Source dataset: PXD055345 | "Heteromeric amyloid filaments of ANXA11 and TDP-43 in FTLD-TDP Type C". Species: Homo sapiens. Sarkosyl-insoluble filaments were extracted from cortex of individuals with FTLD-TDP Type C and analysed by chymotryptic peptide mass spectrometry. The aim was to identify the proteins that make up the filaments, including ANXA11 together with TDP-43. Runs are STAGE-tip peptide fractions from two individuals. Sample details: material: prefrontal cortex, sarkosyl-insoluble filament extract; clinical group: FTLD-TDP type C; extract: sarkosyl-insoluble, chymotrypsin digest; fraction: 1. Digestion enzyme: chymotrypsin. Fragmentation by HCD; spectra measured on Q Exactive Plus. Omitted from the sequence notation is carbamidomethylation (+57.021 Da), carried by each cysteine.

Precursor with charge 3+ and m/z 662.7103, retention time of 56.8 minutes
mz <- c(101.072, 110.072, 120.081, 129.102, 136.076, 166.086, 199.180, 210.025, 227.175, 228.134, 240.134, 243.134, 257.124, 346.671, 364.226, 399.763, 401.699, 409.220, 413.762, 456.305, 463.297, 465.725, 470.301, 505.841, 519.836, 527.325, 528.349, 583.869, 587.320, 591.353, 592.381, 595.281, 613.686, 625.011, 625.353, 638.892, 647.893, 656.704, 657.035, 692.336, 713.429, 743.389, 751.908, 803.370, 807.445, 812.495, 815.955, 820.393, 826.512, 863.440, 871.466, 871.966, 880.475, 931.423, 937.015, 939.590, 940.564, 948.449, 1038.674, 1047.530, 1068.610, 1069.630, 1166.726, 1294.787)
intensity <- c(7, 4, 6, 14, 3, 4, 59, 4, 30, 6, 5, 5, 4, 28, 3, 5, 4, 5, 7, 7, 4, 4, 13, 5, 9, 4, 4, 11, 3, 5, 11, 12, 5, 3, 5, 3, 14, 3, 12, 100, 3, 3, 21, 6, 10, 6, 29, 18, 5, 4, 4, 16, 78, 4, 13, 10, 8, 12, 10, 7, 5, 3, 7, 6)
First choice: LLEKSRVIVQQPGERSF (prob. 99%)
Elemental formula: C88H148N26O26; Calculated monoisotopic mass: 1985.1058 Da; Precursor mass error: +1.6 ppm; Intensity explained: 84%; Backbone bonds with an ion: 13 of 16; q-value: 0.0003; Protein's organism: Homo sapiens; Stretches of unproven order: S5-R6, G13-E14, R15-S16
Peak assignments:
101.072  Q immonium
120.081  F immonium
166.086  y1
199.180  a2
227.175  b2
228.134  int VQ
243.134  int LE
257.124  int QQ
346.671  y6²⁺
364.226  b6²⁺
401.699  y7-H2O²⁺
409.220  y3
413.762  b7²⁺
465.725  y8-H2O²⁺
470.301  b8²⁺
519.836  b9²⁺
583.869  b10²⁺
587.320  y15³⁺
595.281  y5
625.011  y16³⁺
638.892  b11-H2O²⁺
647.893  b11²⁺
656.704  parent-H2O³⁺
657.035  parent-NH3³⁺
692.336  y6
743.389  y13-NH3²⁺
751.908  y13²⁺
803.370  y7-NH3
807.445  y14-NH3²⁺
815.955  y14²⁺
820.393  y7
826.512  b7
871.466  y15-H2O²⁺
871.966  y15-NH3²⁺
880.475  y15²⁺
931.423  y8-NH3
937.015  y16²⁺
939.590  b8
948.449  y8
1038.674  b9
1047.530  y9
1166.726  b10
1294.787  b11